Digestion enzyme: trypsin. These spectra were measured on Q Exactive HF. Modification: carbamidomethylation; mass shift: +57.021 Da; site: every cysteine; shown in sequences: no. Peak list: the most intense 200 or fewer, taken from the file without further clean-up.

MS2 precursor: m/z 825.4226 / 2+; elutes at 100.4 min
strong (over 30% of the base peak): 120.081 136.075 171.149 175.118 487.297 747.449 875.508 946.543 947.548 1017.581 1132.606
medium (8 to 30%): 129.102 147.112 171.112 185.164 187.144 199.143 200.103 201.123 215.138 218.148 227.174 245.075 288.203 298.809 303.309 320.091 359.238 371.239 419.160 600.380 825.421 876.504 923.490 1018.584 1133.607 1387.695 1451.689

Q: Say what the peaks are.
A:
| m/z | ion |
|---|---|
| 175.118 | y1 +R |
| 288.203 | y2 +I |
| 359.238 | y3 +A |
| 487.297 | y4 +Q |
| 600.380 | y5 +I |
| 747.449 | y6 +F |
| 875.508 | y7 +Q |
| 946.543 | y8 +A |
| 1017.581 | y9 +A |
| 1132.606 | y10 +D |
| 1451.689 | y13 +DGM[Oxidation] |
| 199.143 | b2 +VV |
| 1387.695 | y13-CH4SO |
| 171.149 | a2 |
| 825.421 | prec^2 |
| 200.103 | int. AQ |
| 320.091 | int. DGM[Oxidation] |
| 419.160 | int. VDGM[Oxidation] |
| 120.081 | imm. F |
| 876.504 | y7 M+1 |
| 947.548 | y8 M+1 |
| 1018.584 | y9 M+1 |
| 1133.607 | y10 M+1 |

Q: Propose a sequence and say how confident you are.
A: VVDGM[Oxidation]DAAQFIQAIR
How sure: confident
Competing matches: n/a

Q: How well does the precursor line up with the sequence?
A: Taking 825.4194 as the calculated m/z, the error equals +3.8 ppm.

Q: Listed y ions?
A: y1, y2, y3, y4, y5, y6, y7, y8, y9, y10 and y13.

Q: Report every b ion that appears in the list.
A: b2.

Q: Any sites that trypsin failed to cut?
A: None were missed.